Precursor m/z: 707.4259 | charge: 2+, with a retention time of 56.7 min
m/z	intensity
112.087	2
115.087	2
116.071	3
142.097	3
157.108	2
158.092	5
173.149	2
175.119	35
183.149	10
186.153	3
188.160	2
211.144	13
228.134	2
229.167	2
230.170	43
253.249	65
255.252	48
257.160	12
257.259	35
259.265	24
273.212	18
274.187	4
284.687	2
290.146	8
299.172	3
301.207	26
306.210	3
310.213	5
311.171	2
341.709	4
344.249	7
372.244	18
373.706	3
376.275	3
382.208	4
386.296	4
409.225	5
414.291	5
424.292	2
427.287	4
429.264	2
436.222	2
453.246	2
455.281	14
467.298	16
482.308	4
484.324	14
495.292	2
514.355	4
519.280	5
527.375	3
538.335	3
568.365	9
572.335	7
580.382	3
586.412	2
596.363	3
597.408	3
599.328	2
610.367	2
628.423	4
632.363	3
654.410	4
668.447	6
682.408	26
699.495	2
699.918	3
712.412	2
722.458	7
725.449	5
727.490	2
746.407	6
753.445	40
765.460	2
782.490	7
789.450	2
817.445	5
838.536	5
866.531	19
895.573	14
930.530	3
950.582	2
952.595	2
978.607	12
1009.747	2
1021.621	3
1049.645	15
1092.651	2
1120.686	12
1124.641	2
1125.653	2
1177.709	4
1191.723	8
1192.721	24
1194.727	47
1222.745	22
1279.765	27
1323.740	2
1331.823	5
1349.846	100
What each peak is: [(175.119, "y1+ +R"), (274.187, "y2+ +V"), (484.324, "y4+ +PI"), (597.408, "y5+ +L"), (668.447, "y6+ +A"), (782.490, "y7+ +N"), (895.573, "y8+ +L"), (301.207, "b1+ +(+229.16)-A"), (372.244, "b2+ +A"), (519.280, "b3+ +M(+15.99)"), (632.363, "b4+ +L"), (746.407, "b5+ +N"), (817.445, "b6+ +A"), (930.530, "b7+ +L"), (157.108, "y1-H2O+"), (158.092, "y1-NH3+"), (257.160, "y2-NH3+"), (467.298, "y4-NH3+"), (580.382, "y5-NH3+"), (765.460, "y7-NH3+"), (978.607, "y9-CH4SO+"), (1049.645, "y10-CH4SO+"), (455.281, "b3-CH4SO+"), (568.365, "b4-CH4SO+"), (682.408, "b5-CH4SO+"), (753.445, "b6-CH4SO+"), (866.531, "b7-CH4SO+"), (273.212, "a1+"), (344.249, "a2+"), (789.450, "a6+"), (299.172, "internal-LNA"), (310.213, "internal-PIV"), (112.087, "immonium R-NH3"), (230.170, "intact tag")]
Best match: (+229.16)-AAM(+15.99)LNALPIVR
Estimated probability: 99%
Theoretical neutral mass: 1412.8376 Da; Matched intensity: 40%; Protein: CBS domain-containing protein (KIW84_058323, A0A9D4X4N2); Protein positions: 247-257; Species: Pisum sativum; Neutral mass: 1412.837 Da; Order taken from the database: P8-I9

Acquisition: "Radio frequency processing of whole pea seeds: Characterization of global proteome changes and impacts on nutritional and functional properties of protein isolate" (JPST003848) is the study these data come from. The sample was taken from Lathyrus oleraceus subsp. oleraceus. Experimental condition: material: seed protein isolate. The digest was prepared with trypsin. The data come from Q Exactive.